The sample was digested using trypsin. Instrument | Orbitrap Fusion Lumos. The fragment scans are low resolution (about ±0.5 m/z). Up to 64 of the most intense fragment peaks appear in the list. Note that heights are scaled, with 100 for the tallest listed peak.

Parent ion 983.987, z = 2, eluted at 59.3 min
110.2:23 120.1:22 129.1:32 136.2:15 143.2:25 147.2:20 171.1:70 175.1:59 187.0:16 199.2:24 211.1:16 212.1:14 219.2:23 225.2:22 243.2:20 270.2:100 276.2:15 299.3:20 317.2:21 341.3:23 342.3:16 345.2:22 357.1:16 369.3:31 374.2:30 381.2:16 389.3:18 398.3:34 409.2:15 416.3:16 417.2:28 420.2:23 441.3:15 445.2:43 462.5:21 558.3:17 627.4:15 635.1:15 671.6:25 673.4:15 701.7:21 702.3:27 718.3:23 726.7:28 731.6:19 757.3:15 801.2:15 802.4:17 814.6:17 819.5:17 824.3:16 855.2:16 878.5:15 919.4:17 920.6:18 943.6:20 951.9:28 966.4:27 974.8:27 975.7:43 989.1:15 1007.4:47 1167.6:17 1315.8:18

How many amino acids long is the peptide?
Residue count: 19.

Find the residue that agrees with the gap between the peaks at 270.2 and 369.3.
The gap is 99.1, which matches valine (V), residue mass 99.1.

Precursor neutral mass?
1965.959 Da; that is (m/z − 1.00728) times 2.

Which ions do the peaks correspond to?
175.1,y1
374.2,y3
445.2,y4
558.3,y5
718.3,y6
819.5,y7
920.6,y8
1007.4,y9
171.1,b2
270.2,b3
369.3,b4
802.4,y7-NH3
143.2,a2
341.3,a4
120.1,F immonium

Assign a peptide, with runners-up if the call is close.
AVVVFSGGQDSTTC(+57.02)LAQAR
Match confidence: almost certain
Also possible: none